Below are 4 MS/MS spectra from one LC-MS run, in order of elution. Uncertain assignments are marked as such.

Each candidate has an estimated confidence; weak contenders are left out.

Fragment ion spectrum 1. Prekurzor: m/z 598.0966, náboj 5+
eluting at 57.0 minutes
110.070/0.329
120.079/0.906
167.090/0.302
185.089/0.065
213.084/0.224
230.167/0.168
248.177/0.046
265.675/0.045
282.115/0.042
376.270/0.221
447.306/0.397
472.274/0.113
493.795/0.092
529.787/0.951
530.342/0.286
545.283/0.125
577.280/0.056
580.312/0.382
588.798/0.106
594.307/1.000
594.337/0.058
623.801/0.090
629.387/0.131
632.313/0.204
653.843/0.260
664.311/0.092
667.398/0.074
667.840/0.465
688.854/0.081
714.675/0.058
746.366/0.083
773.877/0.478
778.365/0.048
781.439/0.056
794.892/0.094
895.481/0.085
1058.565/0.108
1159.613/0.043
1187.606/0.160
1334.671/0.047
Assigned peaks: y1 +K[+229.1629] = 376.27, y2 +A = 447.31, y3 +M[+15.9949] = 594.34, y7++ = 577.28, y9++ +SS = 664.31, y11++ +DL = 778.37, b6++ = 472.27, b7 +D = 1058.57, b7++ = 529.79, b8 +E = 1187.61, b8++ = 594.31, b9 +F = 1334.67, b9++ = 667.84, b11++ +PD = 773.88, b16+++ = 714.68, y3-CH4SO = 530.34, y4-CH4SO = 667.40, y5-CH4SO = 781.44, y6-CH4SO = 895.48, y7-CH4SO++ = 545.28, y9-CH4SO++ = 632.31, y11-CH4SO++ = 746.37, b3-NH3 = 629.39, a8 = 1159.61, internal PD-CO = 185.09, internal PD = 213.08, internal SH[+57.0215] = 282.12, immonium H = 110.07, immonium F = 120.08, tag ion = 230.17
Peptide call: [+229.1629]-LRFPAEDEFPDLSSH[+57.0215]NNHM[+15.9949]AK[+229.1629]
How sure: 0.35
Competing matches: [+229.1629]-LRFPAEDEFPDLSSHNNH[+57.0215]M[+15.9949]AK[+229.1629] - 0.35
Localization is not certain.

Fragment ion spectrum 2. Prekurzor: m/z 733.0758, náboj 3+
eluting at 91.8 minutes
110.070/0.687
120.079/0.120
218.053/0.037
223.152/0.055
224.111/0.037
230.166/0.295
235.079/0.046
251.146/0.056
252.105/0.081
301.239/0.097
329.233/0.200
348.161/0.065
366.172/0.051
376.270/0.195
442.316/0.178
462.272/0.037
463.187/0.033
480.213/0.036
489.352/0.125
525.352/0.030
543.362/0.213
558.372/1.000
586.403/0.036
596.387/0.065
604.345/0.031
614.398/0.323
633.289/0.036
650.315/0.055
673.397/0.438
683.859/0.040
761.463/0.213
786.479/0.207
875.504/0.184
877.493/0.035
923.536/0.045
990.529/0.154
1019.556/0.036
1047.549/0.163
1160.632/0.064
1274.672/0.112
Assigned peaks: y1 +K[+229.1629] = 376.27, y2 +L = 489.35, y3 +S[-18.0106] = 558.37, y4 +D = 673.40, y5 +L = 786.48, y6 +H = 923.54, y6++ = 462.27, y9++ +GLN = 604.35, b1 +[+229.1629]-V = 329.23, b2 +I = 442.32, b3 +T = 543.36, b4 +A = 614.40, b5 +F = 761.46, b6 +N = 875.50, b7 +D = 990.53, b8 +G = 1047.55, b9 +L = 1160.63, b10 +N = 1274.67, b3-H2O = 525.35, b4-H2O = 596.39, a1 = 301.24, a4 = 586.40, a8 = 1019.56, internal HL-CO = 223.15, internal NH-CO = 224.11, internal HL = 251.15, internal NH = 252.11, internal HLD = 366.17, internal NHLD = 480.21, immonium H = 110.07, immonium F = 120.08, tag ion = 230.17
Peptide call: [+229.1629]-VITAFNDGLNHLDS[-18.0106]LK[+229.1629]
How sure: 0.90
Mods: a TMT 6/10/11-plex tag on the N-terminus, dehydration on S14 and a TMT 6/10/11-plex tag on K16

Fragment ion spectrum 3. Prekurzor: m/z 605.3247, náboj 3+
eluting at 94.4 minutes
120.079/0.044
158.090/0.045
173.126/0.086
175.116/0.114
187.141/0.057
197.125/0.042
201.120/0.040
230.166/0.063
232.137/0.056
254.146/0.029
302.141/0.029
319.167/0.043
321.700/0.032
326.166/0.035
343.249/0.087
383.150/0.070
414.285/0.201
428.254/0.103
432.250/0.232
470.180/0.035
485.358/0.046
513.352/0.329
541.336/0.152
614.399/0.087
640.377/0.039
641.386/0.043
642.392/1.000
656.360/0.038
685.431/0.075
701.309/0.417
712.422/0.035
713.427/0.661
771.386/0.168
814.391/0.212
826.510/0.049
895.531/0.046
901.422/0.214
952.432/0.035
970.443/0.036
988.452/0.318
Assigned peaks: y1 +R = 175.12, y2 +G = 232.14, y3 +S = 319.17, y4 +L = 432.25, y7 +D[-18.0106]GD = 701.31, y8 +L = 814.39, y9 +S = 901.42, y10 +S = 988.45, b1 +[+229.1629]-L = 343.25, b2 +A = 414.29, b3 +V = 513.35, b4 +E = 642.39, b5 +A = 713.43, b6 +L = 826.51, y1-NH3 = 158.09, y3-NH3 = 302.14, y10-H2O = 970.44, b7-H2O = 895.53, a3 = 485.36, a4 = 614.40, a5 = 685.43, internal LS-CO = 173.13, internal LS = 201.12, internal LD[-18.0106]GD = 383.15, tag ion = 230.17
Peptide call: [+229.1629]-LAVEALSSLD[-18.0106]GDLSGR
How sure: 0.45
Competing matches: [+229.1629]-LAVEALSSLDGD[-18.0106]LSGR - 0.45
Localization is not certain.
Taxon: Mus musculus

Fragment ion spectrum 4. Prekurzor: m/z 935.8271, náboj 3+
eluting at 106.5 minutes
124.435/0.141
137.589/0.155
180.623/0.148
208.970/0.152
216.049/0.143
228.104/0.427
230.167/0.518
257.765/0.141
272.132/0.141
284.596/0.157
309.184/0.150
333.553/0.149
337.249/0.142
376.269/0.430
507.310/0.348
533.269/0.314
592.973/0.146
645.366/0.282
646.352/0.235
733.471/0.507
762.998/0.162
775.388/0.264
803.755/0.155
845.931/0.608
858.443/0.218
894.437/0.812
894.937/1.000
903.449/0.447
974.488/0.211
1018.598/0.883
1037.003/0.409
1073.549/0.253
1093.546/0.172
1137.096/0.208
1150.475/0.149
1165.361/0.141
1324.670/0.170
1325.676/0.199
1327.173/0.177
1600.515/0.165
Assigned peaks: y1 +K[+229.1629] = 376.27, y2 +M = 507.31, y4 +LL = 733.47, y7 +GID = 1018.60, y9++ +RN[+0.9840] = 645.37, y18++ = 1137.10, b3 +[+229.1629]-SSE = 533.27, b4 +I = 646.35, b5 +E = 775.39, b6 +Q = 903.45, b7 +A = 974.49, b8 +V = 1073.55, b14++ = 894.44, b17++ +GID = 1037.00, b18++ +L = 1093.55, y13-NH3++ = 858.44, internal DR = 272.13, tag ion = 230.17, b14++ iso1 = 894.94
Peptide call: [+229.1629]-SSEIEQAVQSLDRN[+0.9840]GIDLLMK[+229.1629]
How sure: 0.99
Mods: a TMT 6/10/11-plex tag on the N-terminus, deamidation on N14 and a TMT 6/10/11-plex tag on K21
Taxon: Mus musculus

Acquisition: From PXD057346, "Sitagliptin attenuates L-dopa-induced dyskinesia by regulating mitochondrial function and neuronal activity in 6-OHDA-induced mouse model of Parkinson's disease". Sample source (organism): Mus musculus. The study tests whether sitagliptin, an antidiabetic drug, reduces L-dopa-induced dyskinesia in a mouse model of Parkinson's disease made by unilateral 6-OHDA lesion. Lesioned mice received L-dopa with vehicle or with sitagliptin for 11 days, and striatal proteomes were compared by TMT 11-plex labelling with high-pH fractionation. Experimental condition: run type: fraction series; material: striatum; mixed conditions: vehicle + L-dopa and sitagliptin + L-dopa; fraction: fraction 01. Proteins were subjected to digestion with trypsin. The peptide ions were fragmented by HCD; the mass spectrometer was Orbitrap Exploris 240.